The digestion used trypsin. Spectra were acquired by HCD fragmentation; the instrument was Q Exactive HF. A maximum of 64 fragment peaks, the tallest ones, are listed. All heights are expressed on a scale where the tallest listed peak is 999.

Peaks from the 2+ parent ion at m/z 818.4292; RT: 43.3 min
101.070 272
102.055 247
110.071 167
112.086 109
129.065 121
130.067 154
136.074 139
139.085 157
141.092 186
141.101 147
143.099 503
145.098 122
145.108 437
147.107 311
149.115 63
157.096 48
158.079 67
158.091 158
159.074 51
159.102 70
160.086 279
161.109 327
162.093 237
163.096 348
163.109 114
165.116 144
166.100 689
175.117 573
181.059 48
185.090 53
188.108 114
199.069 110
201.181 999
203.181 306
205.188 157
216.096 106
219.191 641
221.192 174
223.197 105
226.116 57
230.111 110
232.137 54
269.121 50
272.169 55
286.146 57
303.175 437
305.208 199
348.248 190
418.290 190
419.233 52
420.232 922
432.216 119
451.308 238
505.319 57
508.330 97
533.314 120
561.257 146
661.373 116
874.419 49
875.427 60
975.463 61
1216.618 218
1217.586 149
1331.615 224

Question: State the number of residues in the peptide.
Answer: 11 amino acid residues.

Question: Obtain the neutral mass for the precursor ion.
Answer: Mass (neutral) 1634.844 Da, computed as (m/z − 1.00728) × 2.

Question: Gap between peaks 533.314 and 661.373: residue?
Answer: The residue mass of glutamine (Q) is 128.059, which matches the gap of 128.059.

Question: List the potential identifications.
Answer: [+304.2054]-DIQTALEEEQR
Conf.: almost certain, 99%
Alternatives: none

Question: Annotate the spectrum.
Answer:
101.070 → immonium Q
102.055 → immonium E
112.086 → immonium R-NH3
158.091 → y1-NH3
175.117 → y1
286.146 → y2-NH3
303.175 → y2
305.208 → tag ion
420.232 → b1
432.216 → y3
505.319 → a2
533.314 → b2
561.257 → y4
661.373 → b3
874.419 → y7
975.463 → y8
1216.618 → y10

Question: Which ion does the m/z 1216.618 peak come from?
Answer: m/z 1216.618 is due to y10, that is, the last 10 residues (IQTALEEEQR), charge 1+.

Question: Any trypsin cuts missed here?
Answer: None present.